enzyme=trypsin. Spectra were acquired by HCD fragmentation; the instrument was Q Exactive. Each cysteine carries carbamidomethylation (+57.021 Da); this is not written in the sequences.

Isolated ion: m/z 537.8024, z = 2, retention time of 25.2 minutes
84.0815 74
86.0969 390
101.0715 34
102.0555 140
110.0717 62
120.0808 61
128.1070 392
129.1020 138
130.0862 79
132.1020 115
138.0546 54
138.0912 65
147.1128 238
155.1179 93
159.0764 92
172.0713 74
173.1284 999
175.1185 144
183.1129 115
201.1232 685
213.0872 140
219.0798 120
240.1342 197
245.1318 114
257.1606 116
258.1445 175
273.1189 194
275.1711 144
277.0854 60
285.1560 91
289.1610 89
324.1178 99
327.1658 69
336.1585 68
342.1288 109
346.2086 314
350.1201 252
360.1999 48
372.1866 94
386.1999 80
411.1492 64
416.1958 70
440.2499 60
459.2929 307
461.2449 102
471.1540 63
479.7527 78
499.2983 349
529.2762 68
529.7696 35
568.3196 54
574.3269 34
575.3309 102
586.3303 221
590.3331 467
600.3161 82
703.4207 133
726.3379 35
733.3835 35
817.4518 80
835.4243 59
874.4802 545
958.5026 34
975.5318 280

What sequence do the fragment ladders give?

The neutral mass is 1073.590 Da for the 2+ precursor at m/z 537.8024.

y ladder, starting at 19.018 for water plus a proton, read from the C-terminus:
y1 147.1128: +128.0950 = K
y2 275.1711: +128.0583 = Q
y3 346.2086: +71.0375 = A
y4 459.2929: +113.0843 = L/I
y5 590.3331: +131.0402 = M
y6 703.4207: +113.0876 = L/I
y7 817.4518: +114.0311 = N
y8 874.4802: +57.0284 = G
y9 975.5318: +101.0516 = T
From the last y ion to the intact peptide (MH+): 99.07 = V

b ions read from the N-terminal end; the starting point is a proton (1.007):
b2 201.1232: +200.1159 = maybe L/I + S, or T + V; order not shown
b3 258.1445: +57.0213 = G
b4 372.1866: +114.0421 = N

We match the spectrum to VTGNIMLAQK, calculated mass 1073.590 Da. Note that the steps do not separate L from I.

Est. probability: 0.99
Matched peaks:
173.1284,a2
201.1232,b2
874.4802,y8
590.3331,y5
86.0969,imm(L/I)
346.2086,y3
459.2929,y4
975.5318,y9
147.1128,y1
240.1342,b3-H2O
273.1189,internal-TGN
258.1445,b3
275.1711,y2
129.1020,y1-H2O
703.4207,y6
257.1606,y2-H2O
183.1129,b2-H2O
245.1318,internal-IM
372.1866,b4
159.0764,internal-TG
285.1560,internal-GNI
817.4518,y7
130.0862,y1-NH3
479.7527,y9-NH3 2+
84.0815,imm(K-NH3)
172.0713,internal-GN
416.1958,internal-GNIM
101.0715,imm(Q)
958.5026,y9-NH3